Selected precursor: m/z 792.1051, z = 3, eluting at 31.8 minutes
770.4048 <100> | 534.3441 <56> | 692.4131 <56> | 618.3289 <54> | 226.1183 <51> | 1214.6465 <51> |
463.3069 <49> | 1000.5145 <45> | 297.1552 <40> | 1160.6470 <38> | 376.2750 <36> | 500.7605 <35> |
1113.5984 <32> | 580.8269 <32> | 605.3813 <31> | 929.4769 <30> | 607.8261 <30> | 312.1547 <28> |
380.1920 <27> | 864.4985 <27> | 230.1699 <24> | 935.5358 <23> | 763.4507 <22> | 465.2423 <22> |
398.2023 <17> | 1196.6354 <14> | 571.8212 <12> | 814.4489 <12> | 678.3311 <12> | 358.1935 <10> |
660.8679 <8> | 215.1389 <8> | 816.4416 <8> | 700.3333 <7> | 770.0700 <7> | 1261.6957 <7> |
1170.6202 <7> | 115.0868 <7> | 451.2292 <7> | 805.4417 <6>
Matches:
  [TMT6plex]-TASEPVDAITPQATASAASK[TMT6plex] [secure]
Theoretical neutral mass: 2373.2793 Da | Error: +6.0 ppm | Intensity explained: 73% | Cleavage: one end was not made by the enzyme | Residues whose order the peaks leave open: T1-E4, P5-V6, P11-Q12
Peak identities:
y3: 534.3441
y5: 692.4131
b4: 618.3289
int. PQ: 226.1183
b10: 1214.6465
y2: 463.3069
b8: 1000.5145
int. PQA: 297.1552
y10: 1160.6470
y1: 376.2750
b9: 1113.5984
y10++: 580.8269
y4: 605.3813
b7: 929.4769
int. PVD: 312.1547
y7: 864.4985
cleaved tag: 230.1699
y8: 935.5358
y6: 763.4507
int. TPQA: 398.2023
b10-H2O: 1196.6354
y10-H2O++: 571.8212
b6: 814.4489
int. IT: 215.1389
y11: 1261.6957

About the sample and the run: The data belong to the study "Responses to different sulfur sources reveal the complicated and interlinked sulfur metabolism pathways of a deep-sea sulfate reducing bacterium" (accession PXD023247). The sample under study is from Oceanidesulfovibrio marinus. Sample details: run type: fraction series; strain: CS1; material: cells. Proteins were proteolysed with trypsin. How were the spectra acquired? On Q Exactive Plus, using HCD.